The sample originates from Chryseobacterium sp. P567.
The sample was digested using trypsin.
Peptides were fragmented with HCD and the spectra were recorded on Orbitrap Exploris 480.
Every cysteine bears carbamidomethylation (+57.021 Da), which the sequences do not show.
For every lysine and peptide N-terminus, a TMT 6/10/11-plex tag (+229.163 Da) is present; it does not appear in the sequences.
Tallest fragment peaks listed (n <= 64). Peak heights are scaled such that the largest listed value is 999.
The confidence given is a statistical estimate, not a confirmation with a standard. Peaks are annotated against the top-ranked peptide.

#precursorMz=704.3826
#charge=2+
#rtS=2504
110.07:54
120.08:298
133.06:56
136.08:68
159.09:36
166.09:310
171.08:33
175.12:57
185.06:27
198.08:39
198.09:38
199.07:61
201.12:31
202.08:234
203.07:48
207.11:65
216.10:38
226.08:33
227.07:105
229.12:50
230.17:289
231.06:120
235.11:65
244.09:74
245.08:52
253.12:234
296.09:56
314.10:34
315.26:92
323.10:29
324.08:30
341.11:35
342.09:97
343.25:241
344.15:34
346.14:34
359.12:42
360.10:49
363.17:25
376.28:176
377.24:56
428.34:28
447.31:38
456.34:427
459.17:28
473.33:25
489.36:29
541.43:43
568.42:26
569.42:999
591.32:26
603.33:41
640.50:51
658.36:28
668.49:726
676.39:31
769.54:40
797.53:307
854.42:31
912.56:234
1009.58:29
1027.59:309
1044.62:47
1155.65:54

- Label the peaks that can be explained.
    166.09 y1
  253.12 y2
  343.25 b1
  456.34 b2
  569.42 b3
  668.49 b4
  797.53 b5
  912.56 b6
  1027.59 b7
  1155.65 b8
  235.11 y2-H2O
  363.17 y3-H2O
  1009.58 b7-H2O
  315.26 a1
  428.34 a2
  541.43 a3
  640.50 a4
  769.54 a5
  198.09 QS-H2O internal
  201.12 VE-CO internal
  203.07 DD-CO internal
  216.10 QS internal
  227.07 ED-H2O internal
  229.12 VE internal
  231.06 DD internal
  244.09 DQ internal
  245.08 ED internal
  342.09 EDD-H2O internal
  344.15 VED internal
  359.12 DDQ internal
  360.10 EDD internal
  459.17 VEDD internal
  120.08 Imm-F
  230.17 tag ion

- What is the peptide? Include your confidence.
  ILLVEDDQSF, secure

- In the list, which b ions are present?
  b1, b2, b3, b4, b5, b6, b7 and b8.

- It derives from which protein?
  DNA-binding response regulator (AOB46_08200, A0A0N0ZXA0, Chryseobacterium indologenes), residues 5 to 14 (other genes whose proteins hold it: 1).